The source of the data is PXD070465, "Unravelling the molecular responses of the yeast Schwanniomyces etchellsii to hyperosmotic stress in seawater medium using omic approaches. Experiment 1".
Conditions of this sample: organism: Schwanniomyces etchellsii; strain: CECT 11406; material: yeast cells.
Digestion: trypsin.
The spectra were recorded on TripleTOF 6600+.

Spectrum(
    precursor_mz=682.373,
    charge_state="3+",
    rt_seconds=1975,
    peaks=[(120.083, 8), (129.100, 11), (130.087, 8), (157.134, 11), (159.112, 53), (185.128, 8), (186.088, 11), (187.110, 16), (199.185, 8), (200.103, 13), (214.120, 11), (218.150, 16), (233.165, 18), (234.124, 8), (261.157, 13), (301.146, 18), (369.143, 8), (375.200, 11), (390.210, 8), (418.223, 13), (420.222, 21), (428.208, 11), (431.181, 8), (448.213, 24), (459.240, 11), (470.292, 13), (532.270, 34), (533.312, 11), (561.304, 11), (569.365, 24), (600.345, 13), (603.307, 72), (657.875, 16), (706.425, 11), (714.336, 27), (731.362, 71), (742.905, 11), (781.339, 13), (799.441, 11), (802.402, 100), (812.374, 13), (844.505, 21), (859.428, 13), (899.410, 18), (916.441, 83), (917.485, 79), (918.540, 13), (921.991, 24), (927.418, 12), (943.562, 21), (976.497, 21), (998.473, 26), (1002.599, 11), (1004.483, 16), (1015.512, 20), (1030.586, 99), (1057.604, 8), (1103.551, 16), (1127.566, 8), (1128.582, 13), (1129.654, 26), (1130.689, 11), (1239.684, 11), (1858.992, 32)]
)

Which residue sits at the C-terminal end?
It is lysine (K).

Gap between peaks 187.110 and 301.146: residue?
The match is asparagine (N): gap 114.036, residue mass 114.043.

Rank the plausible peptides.
SVNFIKDLLVNAQANAEAK (confident, 99%)

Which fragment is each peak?
120.083 immonium F, 129.100 y1-H2O, 130.087 y1-NH3, 159.112 a2, 186.088 internal-NA, 187.110 b2, 200.103 internal-AQ, 218.150 y2, 233.165 internal-FI-CO, 261.157 internal-FI, 301.146 b3, 375.200 internal-NFI, 418.223 y4, 420.222 a4, 448.213 b4, 470.292 internal-IKDL, 532.270 y5, 561.304 b5, 603.307 y6, 657.875 b12++, 714.336 y7-NH3, 731.362 y7, 742.905 y14++, 799.441 y15++, 802.402 y8, 899.410 y9-NH3, 916.441 y9, 998.473 y10-NH3, 1002.599 a9, 1015.512 y10, 1030.586 b9, 1128.582 y11, 1129.654 b10, 1858.992 y17

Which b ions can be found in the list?
b2, b3, b4, b5, b9, b10 and b12.

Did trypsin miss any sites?
1 found, after K6.

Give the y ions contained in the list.
y2, y4, y5, y6, y7, y8, y9, y10, y11, y14, y15 and y17.